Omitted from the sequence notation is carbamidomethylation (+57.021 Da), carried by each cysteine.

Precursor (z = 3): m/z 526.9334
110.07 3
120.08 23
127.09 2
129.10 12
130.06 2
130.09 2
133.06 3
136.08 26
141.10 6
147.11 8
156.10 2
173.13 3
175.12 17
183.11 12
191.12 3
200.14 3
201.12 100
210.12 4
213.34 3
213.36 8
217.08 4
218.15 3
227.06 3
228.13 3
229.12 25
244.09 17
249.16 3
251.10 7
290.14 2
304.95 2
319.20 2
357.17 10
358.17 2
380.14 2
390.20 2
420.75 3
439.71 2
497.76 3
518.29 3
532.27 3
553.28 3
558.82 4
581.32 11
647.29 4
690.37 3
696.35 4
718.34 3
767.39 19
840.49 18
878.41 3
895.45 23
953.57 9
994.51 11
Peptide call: DLLDQVQADMFKR
Estimated confidence: probable
Chemical formula: C68H111N19O22S
Share of listed intensity explained: 61%
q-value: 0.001
Taxon: Dreissena polymorpha
Measured neutral mass: 1577.778 Da
Interpreted peaks: 201.12 a2+; 229.12 b2+; 895.45 y7+; 120.08 immonium F; 767.39 y6+; 244.09 internal DQ; 175.12 y1+; 994.51 y8+; 581.32 y4+; 357.17 internal LDQ; 696.35 y5+; 228.13 internal QV; 878.41 y7-NH3+; 497.76 y8++; 200.14 internal QV-CO; 553.28 y9-NH3++; 439.71 y7-NH3++

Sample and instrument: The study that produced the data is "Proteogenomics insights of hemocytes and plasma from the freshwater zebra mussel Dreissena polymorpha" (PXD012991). The sample comes from Dreissena polymorpha. Digest: trypsin. Instrument | Q Exactive.